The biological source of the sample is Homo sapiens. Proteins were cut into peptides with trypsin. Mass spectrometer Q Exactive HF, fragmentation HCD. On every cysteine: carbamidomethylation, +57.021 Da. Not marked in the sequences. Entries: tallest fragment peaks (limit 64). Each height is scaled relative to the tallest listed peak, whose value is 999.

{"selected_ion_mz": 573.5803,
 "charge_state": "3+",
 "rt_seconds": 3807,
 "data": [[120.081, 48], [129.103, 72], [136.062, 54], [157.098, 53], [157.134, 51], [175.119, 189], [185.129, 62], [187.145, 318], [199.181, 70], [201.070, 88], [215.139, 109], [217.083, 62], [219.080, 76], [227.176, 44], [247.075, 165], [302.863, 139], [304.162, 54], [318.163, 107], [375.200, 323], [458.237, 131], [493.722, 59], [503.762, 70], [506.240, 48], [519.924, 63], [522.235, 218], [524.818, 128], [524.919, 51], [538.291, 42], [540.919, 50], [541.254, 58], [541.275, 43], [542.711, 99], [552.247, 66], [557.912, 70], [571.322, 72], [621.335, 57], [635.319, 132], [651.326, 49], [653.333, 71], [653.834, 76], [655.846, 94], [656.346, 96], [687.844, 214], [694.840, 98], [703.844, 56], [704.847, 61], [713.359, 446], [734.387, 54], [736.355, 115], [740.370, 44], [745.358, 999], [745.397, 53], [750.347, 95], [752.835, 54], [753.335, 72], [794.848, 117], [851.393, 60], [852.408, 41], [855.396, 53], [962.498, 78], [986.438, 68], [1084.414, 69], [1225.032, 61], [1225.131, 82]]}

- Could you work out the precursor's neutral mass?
  The value is 1717.719 Da, the product of (m/z − 1.00728) and 3.

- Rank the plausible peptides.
  MDS[Phospho]LRGQTDLM[Oxidation]AER
Match probability: 99%
Alternative assignments: n/a

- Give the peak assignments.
  175.119 -> y1, 304.162 -> y2, 375.200 -> y3, 522.235 -> y4, 635.319 -> y5, 318.163 -> y5++, 750.347 -> y6, 851.393 -> y7, 653.333 -> y11++, 247.075 -> b2, 1084.414 -> b9, 542.711 -> b9++, 458.237 -> y4-CH4SO, 571.322 -> y5-CH4SO, 621.335 -> y11-CH4SO++, 687.844 -> y12-H3PO4++, 745.358 -> y13-H3PO4++, 986.438 -> b9-H3PO4, 493.722 -> b9-H3PO4++, 219.080 -> a2, 540.919 -> p-H3PO4+++, 552.247 -> p-CH4SO+++, 217.083 -> TD internal, 541.254 -> p-H3PO4+++ isotope, 653.834 -> y11++ isotope

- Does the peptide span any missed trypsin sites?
  1 skipped, after R5.

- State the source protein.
  Synaptic vesicle glycoprotein 2B (SV2B, Q7L1I2), residues 71 to 84.

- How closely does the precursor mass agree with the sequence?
  The theoretical value, m/z 573.5794, yields a relative error of +1.5 ppm.